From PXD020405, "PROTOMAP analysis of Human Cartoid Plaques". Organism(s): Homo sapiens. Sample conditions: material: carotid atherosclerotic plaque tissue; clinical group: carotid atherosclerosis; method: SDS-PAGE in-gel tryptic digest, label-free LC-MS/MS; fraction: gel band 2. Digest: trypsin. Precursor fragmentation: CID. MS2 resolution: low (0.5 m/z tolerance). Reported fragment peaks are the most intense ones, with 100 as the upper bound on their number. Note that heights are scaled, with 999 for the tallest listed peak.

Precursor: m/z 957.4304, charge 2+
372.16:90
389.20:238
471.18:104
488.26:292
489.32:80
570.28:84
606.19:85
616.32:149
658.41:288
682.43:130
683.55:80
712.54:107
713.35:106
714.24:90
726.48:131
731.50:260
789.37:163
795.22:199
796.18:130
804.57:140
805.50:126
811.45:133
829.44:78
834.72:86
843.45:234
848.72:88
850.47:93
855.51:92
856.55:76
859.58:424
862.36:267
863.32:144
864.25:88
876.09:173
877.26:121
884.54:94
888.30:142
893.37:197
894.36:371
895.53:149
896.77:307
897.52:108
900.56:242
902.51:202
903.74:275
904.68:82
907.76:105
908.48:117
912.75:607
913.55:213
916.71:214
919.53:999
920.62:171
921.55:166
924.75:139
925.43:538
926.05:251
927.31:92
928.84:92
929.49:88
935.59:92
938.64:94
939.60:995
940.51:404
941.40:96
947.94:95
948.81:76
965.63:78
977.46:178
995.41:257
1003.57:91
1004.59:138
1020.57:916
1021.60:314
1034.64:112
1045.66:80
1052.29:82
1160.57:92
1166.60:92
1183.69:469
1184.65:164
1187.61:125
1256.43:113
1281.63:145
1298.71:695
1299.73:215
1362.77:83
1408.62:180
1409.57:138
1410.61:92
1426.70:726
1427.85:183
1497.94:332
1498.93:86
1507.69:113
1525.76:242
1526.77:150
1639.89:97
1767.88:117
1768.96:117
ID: GGC[+71.0371]QAQDYTGGM[+15.9949]GIVNGAK
Certainty: 0.55
Competing matches: something else, probability 0.45
Precursor neutral mass: 1912.846 Da
Fragment ions: {"y4-NH3": 372.16, "y4 or a4": 389.20, "b5-NH3": 471.18, "b5 or y5": 488.26, "b6": 616.32, "y7": 658.41, "b7": 731.50, "y9": 862.36, "y9 isotope": 863.32, "b8": 894.36, "b8 isotope": 895.53, "y17++": 900.56, "y10-NH3": 902.51, "y10": 919.53, "y10 isotope": 920.62, "b9-H2O": 977.46, "b9": 995.41, "y11-NH3": 1003.57, "y11": 1020.57, "y11 isotope": 1021.60, "b10": 1052.29, "y12-NH3": 1166.60, "y12": 1183.69, "y12 isotope": 1184.65, "b12": 1256.43, "y13-NH3": 1281.63, "y13": 1298.71, "y13 isotope": 1299.73, "b14-H2O or y14-H2O": 1408.62, "y14": 1426.70, "y14 isotope": 1427.85, "y15": 1497.94, "y15 isotope": 1498.93, "b15-H2O": 1507.69, "b15": 1525.76, "b15 isotope": 1526.77, "b16": 1639.89, "b18": 1767.88, "b18 isotope": 1768.96}